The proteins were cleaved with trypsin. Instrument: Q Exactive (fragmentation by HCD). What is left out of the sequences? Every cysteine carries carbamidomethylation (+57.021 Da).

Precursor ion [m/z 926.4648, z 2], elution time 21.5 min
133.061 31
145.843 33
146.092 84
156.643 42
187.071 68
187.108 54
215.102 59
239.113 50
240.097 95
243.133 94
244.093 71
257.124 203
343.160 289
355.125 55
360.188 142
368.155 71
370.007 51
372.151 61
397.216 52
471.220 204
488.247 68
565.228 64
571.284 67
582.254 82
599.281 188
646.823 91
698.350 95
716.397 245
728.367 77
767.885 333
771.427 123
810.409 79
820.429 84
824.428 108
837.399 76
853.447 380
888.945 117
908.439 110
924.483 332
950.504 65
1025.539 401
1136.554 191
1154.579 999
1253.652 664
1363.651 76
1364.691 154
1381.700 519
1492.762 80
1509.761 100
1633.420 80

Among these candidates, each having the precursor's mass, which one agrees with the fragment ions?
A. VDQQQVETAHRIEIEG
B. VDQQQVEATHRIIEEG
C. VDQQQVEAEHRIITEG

A, i.e. VDQQQVETAHRIEIEG.

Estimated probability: 0.99
Fragment matches:
ion	m/z
y2-H2O	187.071
a2	187.108
b2	215.102
int(IE)	243.133
int(DQ)	244.093
int(QQ)	257.124
b3	343.160
int(DQQ)	372.151
b4	471.220
a5	571.284
b5-NH3	582.254
b5	599.281
b11++	646.823
b6	698.350
y6	716.397
b13++	767.885
y14-H2O++	810.409
b14++	824.428
y7	853.447
b15++	888.945
y8	924.483
y9	1025.539
b10	1136.554
y10	1154.579
y11	1253.652
y12-NH3	1364.691
y12	1381.700
y13-NH3	1492.762
y13	1509.761